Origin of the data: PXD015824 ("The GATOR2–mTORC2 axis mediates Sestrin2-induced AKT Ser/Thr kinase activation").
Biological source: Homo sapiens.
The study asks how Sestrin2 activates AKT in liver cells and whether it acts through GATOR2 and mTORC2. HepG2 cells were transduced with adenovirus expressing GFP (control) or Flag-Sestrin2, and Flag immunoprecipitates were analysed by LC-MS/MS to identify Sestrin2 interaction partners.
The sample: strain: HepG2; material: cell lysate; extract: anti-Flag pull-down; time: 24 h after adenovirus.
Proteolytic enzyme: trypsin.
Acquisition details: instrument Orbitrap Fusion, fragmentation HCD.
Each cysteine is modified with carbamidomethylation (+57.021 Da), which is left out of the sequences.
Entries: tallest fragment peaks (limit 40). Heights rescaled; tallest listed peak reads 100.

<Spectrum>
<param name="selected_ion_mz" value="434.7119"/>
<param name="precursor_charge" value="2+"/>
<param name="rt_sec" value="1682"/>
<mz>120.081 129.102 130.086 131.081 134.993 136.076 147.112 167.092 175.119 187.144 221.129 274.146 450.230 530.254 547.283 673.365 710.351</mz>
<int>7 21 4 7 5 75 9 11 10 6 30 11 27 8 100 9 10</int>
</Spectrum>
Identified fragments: 175.12 = y1 +R | 450.23 = y4 +STS | 547.28 = y5 +P | 274.15 = y5++ | 710.35 = y6 +Y | 530.25 = y5-NH3 | 131.08 = a2 | 136.08 = imm Y
Proposed peptides:
1) SAYPSTSR (very strong, 98%)
Chemical formula: C36H57N11O14 | Protein: Paternally-expressed gene 3 protein (PEG3, Q9GZU2)